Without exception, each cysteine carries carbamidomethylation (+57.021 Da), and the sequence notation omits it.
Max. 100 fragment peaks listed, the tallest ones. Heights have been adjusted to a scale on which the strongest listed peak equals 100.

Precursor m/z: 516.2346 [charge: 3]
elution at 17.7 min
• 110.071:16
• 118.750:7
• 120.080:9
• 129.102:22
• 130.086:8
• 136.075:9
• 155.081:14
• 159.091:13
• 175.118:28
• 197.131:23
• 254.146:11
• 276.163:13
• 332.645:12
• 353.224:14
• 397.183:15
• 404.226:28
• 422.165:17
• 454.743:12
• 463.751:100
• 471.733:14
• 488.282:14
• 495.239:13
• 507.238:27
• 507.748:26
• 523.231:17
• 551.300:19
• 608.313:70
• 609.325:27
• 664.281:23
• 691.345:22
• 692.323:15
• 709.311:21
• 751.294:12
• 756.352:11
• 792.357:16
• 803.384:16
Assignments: 175.118 = y1 +R; 276.163 = y2 +T; 404.226 = y3 +Q; 551.300 = y4 +F; 608.313 = y5 +G; 422.165 = b3 +M[+15.9949]HH; 664.281 = b5 +LE; 332.645 = b5(2+); 792.357 = b6 +Q; 110.071 = H immonium; 120.080 = F immonium
Candidate: M[+15.9949]HHLEQM[+15.9949]GFQTR, fairly high, 95%
Modified residues: oxidation on M1 and oxidation on M7
Precursor error: +0.2 ppm
Cleavages seen: 8 of 11
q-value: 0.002
Observed mass: 1545.682 Da

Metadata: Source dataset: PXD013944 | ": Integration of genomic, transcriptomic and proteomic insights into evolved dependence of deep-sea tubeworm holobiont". Trophosome proteins extracted, separated by SDS-PAGE, in-gel trypsin digested; LC-MS/MS on LTQ Orbitrap; Mascot search against host and symbiont databases, emPAI quantitation. Experimental condition: organism: Paraescarpia echinospica with endosymbiont; material: trophosome; setting: deep-sea cold seep. Protease used: trypsin. The experiment used LTQ Orbitrap as its mass spectrometer.